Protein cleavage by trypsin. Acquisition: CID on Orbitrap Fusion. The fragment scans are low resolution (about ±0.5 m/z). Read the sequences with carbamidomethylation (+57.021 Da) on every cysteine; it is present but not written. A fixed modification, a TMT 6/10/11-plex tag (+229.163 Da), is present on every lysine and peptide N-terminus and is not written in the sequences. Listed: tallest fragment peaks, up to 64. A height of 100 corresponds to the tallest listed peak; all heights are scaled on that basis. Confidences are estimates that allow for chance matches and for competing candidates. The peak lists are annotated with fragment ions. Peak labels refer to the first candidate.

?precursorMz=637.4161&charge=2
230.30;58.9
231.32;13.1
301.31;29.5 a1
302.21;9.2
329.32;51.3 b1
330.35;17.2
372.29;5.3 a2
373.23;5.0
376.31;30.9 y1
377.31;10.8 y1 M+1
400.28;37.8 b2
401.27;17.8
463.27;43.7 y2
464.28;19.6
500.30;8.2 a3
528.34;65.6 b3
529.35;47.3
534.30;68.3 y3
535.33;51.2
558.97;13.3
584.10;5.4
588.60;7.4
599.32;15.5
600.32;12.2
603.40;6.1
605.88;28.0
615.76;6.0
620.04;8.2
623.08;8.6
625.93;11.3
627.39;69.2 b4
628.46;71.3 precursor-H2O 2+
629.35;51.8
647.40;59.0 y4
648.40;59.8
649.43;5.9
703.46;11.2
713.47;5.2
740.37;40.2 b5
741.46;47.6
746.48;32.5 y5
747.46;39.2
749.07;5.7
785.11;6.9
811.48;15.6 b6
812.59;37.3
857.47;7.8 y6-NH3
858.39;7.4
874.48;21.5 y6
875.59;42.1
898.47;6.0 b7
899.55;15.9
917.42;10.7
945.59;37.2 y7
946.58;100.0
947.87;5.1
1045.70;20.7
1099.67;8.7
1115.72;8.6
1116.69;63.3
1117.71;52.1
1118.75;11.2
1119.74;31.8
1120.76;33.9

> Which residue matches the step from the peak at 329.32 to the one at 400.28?
The two peaks differ by 70.96; this matches alanine (A), residue mass 71.04.

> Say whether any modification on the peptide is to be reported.
Negative.

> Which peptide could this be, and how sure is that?
VAQVIASK
Conf.: 0.99
Next best: none close

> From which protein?
Kinesin-like protein (PAPYR_8701, A0ABQ8UFJ9), residues 672 to 679.

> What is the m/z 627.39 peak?
m/z 627.39 represents b4, namely the first 4 residues (VAQV), charge 1+.